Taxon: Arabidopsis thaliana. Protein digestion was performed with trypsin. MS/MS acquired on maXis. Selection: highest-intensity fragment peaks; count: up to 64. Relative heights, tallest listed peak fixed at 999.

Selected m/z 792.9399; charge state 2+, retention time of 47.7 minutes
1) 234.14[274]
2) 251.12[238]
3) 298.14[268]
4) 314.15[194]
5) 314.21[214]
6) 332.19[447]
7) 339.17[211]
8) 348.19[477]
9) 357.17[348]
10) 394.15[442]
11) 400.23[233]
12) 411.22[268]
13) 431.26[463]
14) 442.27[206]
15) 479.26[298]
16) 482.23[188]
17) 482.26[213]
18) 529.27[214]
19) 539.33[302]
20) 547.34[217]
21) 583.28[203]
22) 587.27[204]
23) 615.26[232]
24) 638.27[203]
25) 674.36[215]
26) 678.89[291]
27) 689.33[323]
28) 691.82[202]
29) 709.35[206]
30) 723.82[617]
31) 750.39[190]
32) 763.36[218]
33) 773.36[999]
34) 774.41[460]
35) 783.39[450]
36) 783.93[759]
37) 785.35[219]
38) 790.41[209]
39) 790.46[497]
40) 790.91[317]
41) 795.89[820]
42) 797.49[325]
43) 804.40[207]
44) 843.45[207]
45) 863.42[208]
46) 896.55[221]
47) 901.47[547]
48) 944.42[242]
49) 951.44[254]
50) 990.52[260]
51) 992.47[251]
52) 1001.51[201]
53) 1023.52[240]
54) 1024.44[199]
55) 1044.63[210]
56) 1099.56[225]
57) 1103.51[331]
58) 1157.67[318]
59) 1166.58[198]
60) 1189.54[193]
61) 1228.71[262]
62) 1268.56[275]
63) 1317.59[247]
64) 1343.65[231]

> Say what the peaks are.
y2 234.14; y5 547.34; y7 797.49; y8 896.55; y10 1157.67; y11 1228.71; y12 2+ 678.89; b3 357.17; b6 689.33; b3-H2O 339.17; precursor-H2O 2+ 783.93

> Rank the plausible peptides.
EVQANFVHLSLLSK (confidence 0.99)